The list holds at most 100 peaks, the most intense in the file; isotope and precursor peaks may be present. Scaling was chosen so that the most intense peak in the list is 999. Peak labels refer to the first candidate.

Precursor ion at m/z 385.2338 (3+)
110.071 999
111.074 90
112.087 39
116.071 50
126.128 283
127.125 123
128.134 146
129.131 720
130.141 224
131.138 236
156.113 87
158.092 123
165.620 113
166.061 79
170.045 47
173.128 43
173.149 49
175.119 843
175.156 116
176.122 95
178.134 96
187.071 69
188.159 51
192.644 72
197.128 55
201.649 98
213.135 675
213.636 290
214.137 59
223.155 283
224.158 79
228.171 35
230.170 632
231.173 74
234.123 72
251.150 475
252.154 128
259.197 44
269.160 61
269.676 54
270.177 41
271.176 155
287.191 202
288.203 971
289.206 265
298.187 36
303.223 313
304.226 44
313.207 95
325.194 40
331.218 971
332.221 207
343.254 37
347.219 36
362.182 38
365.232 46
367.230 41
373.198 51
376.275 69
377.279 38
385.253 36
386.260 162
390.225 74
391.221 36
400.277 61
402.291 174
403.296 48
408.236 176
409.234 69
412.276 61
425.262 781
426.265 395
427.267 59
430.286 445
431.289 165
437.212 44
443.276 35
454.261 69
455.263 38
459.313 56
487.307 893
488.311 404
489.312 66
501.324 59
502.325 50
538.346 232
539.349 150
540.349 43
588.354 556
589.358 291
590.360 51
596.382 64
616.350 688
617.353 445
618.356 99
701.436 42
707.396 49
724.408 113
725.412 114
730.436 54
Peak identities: 110.07 [imm. H], 111.07 [imm. H iso1], 112.09 [imm. R-NH3], 126.13 [reporter ion], 127.13 [reporter ion], 128.13 [reporter ion], 129.13 [reporter ion], 130.14 [reporter ion], 131.14 [reporter ion], 158.09 [y1-NH3], 175.12 [y1], 176.12 [y1 iso1], 187.07 [int. GE], 213.14 [y3^2], 213.64 [y3^2 iso1], 214.14 [y3^2 iso2], 223.16 [int. LH-CO], 224.16 [int. LH-CO iso1], 230.17 [whole tag], 231.17 [whole tag iso1], 251.15 [int. LH], 252.15 [int. LH iso1], 269.68 [y4^2], 271.18 [y2-NH3], 288.20 [y2], 289.21 [y2 iso1], 325.19 [y5-H2O^2], 402.29 [a2], 403.30 [a2 iso1], 408.24 [y3-NH3], 412.28 [b2-H2O], 425.26 [y3], 426.27 [y3 iso1], 427.27 [y3 iso2], 430.29 [b2], 431.29 [b2 iso1], 437.21 [int. GELH], 459.31 [a3], 487.31 [b3], 488.31 [b3 iso1], 489.31 [b3 iso2], 538.35 [y4], 539.35 [y4 iso1], 540.35 [y4 iso2], 588.35 [a4], 589.36 [a4 iso1], 590.36 [a4 iso2], 616.35 [b4], 617.35 [b4 iso1], 618.36 [b4 iso2], 724.41 [y6]
Peptide candidates:
1. (+229.16)-SLGELHLR (confidence 0.75)
2. another sequence or form (confidence 0.25)
Measured neutral mass: 1152.680 Da

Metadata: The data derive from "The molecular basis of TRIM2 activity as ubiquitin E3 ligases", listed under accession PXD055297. Species listed for the study: Homo sapiens and Mus musculus. Proteolysis: trypsin. Fragmentation was done with HCD.